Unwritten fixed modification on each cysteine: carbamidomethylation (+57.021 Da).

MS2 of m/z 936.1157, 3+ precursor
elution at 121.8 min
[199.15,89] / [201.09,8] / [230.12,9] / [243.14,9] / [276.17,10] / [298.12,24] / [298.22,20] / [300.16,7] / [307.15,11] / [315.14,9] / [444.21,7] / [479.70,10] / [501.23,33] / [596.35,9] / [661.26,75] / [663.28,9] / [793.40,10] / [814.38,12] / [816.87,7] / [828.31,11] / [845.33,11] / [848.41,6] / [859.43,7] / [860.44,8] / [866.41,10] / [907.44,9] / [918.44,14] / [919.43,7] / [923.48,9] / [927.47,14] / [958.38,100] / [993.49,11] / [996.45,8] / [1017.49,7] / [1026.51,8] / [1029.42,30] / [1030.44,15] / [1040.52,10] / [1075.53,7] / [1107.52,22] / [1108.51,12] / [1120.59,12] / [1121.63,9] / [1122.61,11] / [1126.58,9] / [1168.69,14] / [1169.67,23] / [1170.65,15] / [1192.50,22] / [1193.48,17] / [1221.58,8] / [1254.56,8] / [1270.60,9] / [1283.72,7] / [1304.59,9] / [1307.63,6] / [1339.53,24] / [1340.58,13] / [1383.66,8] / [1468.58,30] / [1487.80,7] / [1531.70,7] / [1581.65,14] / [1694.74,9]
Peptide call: LTEMAASSQGNFEGNFESLDLAEFAK
Chance of being right: 60%
Close rivals: none in contention
Observed mass: 2805.325 Da
Identified fragments:
[199.15,89] "?" / [201.09,8] "?" / [230.12,9] "?" / [243.14,9] "?" / [276.17,10] "?" / [298.12,24] "?" / [298.22,20] "?" / [300.16,7] "?" / [307.15,11] "?" / [315.14,9] "?" / [444.21,7] "?" / [479.70,10] "?" / [501.23,33] "?" / [596.35,9] "?" / [661.26,75] "?" / [663.28,9] "?" / [793.40,10] "y7" / [814.38,12] "?" / [816.87,7] "?" / [828.31,11] "?" / [845.33,11] "?" / [848.41,6] "?" / [859.43,7] "?" / [860.44,8] "?" / [866.41,10] "?" / [907.44,9] "?" / [918.44,14] "?" / [919.43,7] "b9" / [923.48,9] "?" / [927.47,14] "?" / [958.38,100] "?" / [993.49,11] "?" / [996.45,8] "?" / [1017.49,7] "?" / [1026.51,8] "?" / [1029.42,30] "?" / [1030.44,15] "?" / [1040.52,10] "?" / [1075.53,7] "?" / [1107.52,22] "?" / [1108.51,12] "?" / [1120.59,12] "?" / [1121.63,9] "?" / [1122.61,11] "?" / [1126.58,9] "?" / [1168.69,14] "?" / [1169.67,23] "?" / [1170.65,15] "?" / [1192.50,22] "?" / [1193.48,17] "?" / [1221.58,8] "?" / [1254.56,8] "?" / [1270.60,9] "?" / [1283.72,7] "?" / [1304.59,9] "?" / [1307.63,6] "?" / [1339.53,24] "?" / [1340.58,13] "?" / [1383.66,8] "y12" / [1468.58,30] "?" / [1487.80,7] "?" / [1531.70,7] "?" / [1581.65,14] "?" / [1694.74,9] "?"

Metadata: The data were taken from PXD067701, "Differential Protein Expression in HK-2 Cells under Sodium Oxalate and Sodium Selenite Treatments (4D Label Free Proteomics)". Taxon: Homo sapiens. Conditions of this sample: strain: HK-2; material: cells. The peptides come from proteins digested with trypsin. Data were collected with HCD fragmentation on Q Exactive.